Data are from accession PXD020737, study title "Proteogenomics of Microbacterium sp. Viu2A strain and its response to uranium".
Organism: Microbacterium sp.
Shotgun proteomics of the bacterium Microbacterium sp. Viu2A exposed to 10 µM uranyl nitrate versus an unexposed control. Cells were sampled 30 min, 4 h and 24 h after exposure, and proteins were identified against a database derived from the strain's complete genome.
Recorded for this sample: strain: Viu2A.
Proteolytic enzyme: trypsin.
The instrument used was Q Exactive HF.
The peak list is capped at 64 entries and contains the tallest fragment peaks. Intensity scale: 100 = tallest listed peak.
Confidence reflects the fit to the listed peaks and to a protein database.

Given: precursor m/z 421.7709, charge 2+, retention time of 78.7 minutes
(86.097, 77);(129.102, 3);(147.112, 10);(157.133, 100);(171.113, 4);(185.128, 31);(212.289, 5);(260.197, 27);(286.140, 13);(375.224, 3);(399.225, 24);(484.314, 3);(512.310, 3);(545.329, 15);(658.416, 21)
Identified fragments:
147.112	y1
260.197	y2
375.224	y3
545.329	y5
658.416	y6
185.128	b2
129.102	y1-H2O
157.133	a2
171.113	internal LG
286.140	internal GLD
399.225	internal LGLD
86.097	immonium L/I
Proposed peptide: AILGLDIK
Certainty: 99%
Calculated mass: 841.5273 Da
Bond coverage: 5 of 7
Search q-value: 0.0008
Neutral mass: 841.527 Da
Order not shown by the fragments: A1-I2, G4-L5